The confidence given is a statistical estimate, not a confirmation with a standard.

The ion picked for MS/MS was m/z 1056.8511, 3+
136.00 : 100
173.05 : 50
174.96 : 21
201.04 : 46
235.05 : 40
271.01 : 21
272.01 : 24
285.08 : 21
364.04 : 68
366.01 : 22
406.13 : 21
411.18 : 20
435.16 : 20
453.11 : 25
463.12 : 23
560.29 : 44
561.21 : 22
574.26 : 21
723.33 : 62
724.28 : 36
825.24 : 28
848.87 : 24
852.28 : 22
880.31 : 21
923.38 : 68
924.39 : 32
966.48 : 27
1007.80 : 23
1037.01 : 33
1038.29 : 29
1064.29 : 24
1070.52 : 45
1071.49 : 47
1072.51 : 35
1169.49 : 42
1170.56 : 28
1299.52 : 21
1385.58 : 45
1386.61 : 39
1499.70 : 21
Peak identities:
ion	m/z
y1 +R	174.96
y5	560.29
y6 +Y	723.33
y7 +E	852.28
y8 +A	923.38
y9 +F	1070.52
y10 +V	1169.49
y12 +SE	1385.58
b2 +SI	201.04
b3 +Y	364.04
b4 +V	463.12
y2-H2O	285.08
a2	173.05
a4	435.16
imm Y	136.00
y6 M+1	724.28
y8 M+1	924.39
y10 M+1	1170.56
y12 M+1	1386.61
Best candidate: SIYVGNLSYDVTQDDLSEVFAEYGTVKR
P(correct): 90%
Elemental formula: C141H214N34O49
Matched intensity: 60%
Cleavages seen: 11 of 27
Organism: Trichodesmium erythraeum
Observed mass: 3167.531 Da
Order not shown by the fragments: S1-I2, G5-L16, S17-E18, G24-K27

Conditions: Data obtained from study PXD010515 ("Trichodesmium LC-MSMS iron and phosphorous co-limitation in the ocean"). This sample is of Trichodesmium erythraeum IMS101 origin. The sample: strain: IMS101. Protease used: trypsin. The mass spectrometer was Orbitrap Fusion. MS2 resolution: low (0.5 m/z tolerance).